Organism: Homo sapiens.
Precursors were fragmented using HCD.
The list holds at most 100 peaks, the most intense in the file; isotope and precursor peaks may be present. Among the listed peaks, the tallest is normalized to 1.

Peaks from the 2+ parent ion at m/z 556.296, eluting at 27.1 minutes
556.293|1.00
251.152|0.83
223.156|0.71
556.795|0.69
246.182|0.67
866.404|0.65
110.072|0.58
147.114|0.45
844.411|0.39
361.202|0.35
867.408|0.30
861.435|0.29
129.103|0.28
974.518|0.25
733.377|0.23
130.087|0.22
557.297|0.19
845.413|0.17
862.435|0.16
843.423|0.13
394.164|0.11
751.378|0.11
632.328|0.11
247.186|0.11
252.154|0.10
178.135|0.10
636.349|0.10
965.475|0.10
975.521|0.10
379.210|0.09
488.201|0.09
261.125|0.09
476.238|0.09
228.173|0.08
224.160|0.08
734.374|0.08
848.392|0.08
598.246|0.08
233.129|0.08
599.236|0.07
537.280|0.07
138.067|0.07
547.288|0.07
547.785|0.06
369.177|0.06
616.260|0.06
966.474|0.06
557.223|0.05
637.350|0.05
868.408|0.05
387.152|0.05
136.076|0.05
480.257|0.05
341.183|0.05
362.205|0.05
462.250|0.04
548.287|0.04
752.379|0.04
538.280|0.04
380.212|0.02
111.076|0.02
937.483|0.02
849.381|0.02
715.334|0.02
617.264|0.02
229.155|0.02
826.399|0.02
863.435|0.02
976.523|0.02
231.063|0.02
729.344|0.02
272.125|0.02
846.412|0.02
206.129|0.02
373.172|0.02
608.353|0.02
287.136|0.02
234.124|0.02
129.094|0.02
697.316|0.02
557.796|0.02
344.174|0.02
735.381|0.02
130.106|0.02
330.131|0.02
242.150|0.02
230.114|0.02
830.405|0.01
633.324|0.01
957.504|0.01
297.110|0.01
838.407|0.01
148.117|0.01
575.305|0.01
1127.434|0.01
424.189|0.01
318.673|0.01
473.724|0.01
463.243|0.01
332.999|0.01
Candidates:
#1 HLQTGVDDVK	0.99
Calculated monoisotopic mass: 1110.5669 Da | Share of listed intensity explained: 89% | Protein: Phenylethanolamine N-methyltransferase (PNMT, P11086) | Precursor neutral mass: 1110.577 Da | Order not fixed by the main ion series: none
Assignments:
110.07  immonium H
111.08  immonium H iso1
129.10  y1-H2O
130.09  y1-NH3
130.11  y1-H2O iso1
147.11  y1
148.12  y1 iso1
223.16  a2
224.16  a2 iso1
228.17  y2-H2O
229.16  y2-NH3
230.11  int QT
231.06  int DD
242.15  int LQ
246.18  y2
247.19  y2 iso1
251.15  b2
252.15  b2 iso1
272.13  int GVD
287.14  int QTG
330.13  int VDD
361.20  b3-H2O
362.21  b3-H2O iso1
373.17  int TGVD
379.21  b3
380.21  b3 iso1
387.15  int GVDD
462.25  b4-H2O
476.24  y4
480.26  b4
537.28  b5
538.28  b5 iso1
547.29  parent-H2O^2+
547.79  parent-H2O^2+ iso1
548.29  parent-H2O^2+ iso2
556.29  parent^2+
556.80  parent^2+ iso1
557.30  parent^2+ iso2
557.80  parent^2+ iso3
575.31  y5
608.35  a6
632.33  y6
636.35  b6
637.35  b6 iso1
733.38  y7
734.37  y7 iso1
735.38  y7 iso2
751.38  b7
752.38  b7 iso1
838.41  a8
843.42  y8-H2O
844.41  y8-NH3
845.41  y8-NH3 iso1
846.41  y8-NH3 iso2
848.39  b8-H2O
849.38  b8-NH3
861.44  y8
862.44  y8 iso1
863.44  y8 iso2
866.40  b8
867.41  b8 iso1
868.41  b8 iso2
937.48  a9
965.48  b9
966.47  b9 iso1
974.52  y9
975.52  y9 iso1
976.52  y9 iso2